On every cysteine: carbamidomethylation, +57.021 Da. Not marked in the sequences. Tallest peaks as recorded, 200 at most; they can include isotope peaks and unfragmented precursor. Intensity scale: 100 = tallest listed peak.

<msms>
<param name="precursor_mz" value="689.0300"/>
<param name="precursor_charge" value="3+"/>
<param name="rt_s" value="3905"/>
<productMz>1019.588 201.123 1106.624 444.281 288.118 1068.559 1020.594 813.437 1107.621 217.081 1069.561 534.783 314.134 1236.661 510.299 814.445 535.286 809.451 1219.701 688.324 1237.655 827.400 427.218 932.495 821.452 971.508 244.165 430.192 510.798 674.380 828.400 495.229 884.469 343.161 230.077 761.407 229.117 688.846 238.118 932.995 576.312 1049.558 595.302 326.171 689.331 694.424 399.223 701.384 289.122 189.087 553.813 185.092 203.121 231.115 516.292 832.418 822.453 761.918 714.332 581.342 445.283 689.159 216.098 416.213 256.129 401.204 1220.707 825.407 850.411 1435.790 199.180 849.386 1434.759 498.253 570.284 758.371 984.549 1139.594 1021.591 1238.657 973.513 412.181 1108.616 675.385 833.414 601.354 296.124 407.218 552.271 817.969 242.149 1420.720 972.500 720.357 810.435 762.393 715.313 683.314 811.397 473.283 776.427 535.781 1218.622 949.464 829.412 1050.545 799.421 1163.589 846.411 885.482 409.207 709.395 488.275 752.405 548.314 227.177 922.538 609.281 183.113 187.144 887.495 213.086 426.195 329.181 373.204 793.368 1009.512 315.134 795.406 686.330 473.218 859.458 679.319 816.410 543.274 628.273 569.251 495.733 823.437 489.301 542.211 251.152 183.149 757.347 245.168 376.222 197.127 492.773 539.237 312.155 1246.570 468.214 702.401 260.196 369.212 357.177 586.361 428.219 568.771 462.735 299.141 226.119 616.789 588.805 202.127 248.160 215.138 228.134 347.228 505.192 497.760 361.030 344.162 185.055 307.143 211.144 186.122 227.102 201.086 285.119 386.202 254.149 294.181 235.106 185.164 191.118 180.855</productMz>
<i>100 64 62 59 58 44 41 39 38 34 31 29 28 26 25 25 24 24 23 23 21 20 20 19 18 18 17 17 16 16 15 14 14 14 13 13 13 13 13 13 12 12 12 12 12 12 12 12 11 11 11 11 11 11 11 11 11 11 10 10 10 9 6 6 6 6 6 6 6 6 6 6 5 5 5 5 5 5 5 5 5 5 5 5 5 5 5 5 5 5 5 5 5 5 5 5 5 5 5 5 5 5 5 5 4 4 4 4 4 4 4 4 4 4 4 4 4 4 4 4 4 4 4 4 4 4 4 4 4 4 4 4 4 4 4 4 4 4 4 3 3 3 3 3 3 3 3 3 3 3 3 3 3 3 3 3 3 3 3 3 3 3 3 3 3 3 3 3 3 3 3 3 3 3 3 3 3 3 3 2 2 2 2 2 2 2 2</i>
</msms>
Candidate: TVNDLSSQLSPLDLHPSLK picked at isotope +1
Match probability: 0.90
Could also be: none found
Intensity explained: 39%; Organism: Homo sapiens
Peak assignments:
y2: 260.20
y3: 347.23
y4: 444.28
y5: 581.34
y6: 694.42
y7: 809.45
y8: 922.54
y9: 1019.59
y9²⁺: 510.30
y10: 1106.62
y10²⁺: 553.81
y11: 1219.70
y12²⁺: 674.38
y14²⁺: 761.41
y15²⁺: 817.97
y17²⁺: 932.50
b2: 201.12
b4: 430.19
b5: 543.27
y11-H2O²⁺: 601.35
y13-NH3²⁺: 709.40
y14-H2O²⁺: 752.41
y18-NH3²⁺: 973.51
b2-H2O: 183.11
b4-H2O: 412.18
b8-H2O: 827.40
internal PLD: 326.17
internal SQL: 329.18
internal NDL: 343.16
internal LSSQ: 416.21
internal PLDLH: 576.31
b2 M+1: 202.13
internal NDL M+1: 344.16
y4 M+1: 445.28
y9²⁺ M+1: 510.80
b8-H2O M+1: 828.40
y17²⁺ M+1: 933.00
y9 M+1: 1020.59
y9 M+2: 1021.59
y10 M+1: 1107.62
y10 M+2: 1108.62
y11 M+1: 1220.71

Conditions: Derived from Homo sapiens. Proteolytic enzyme: trypsin. Fragmentation method: HCD.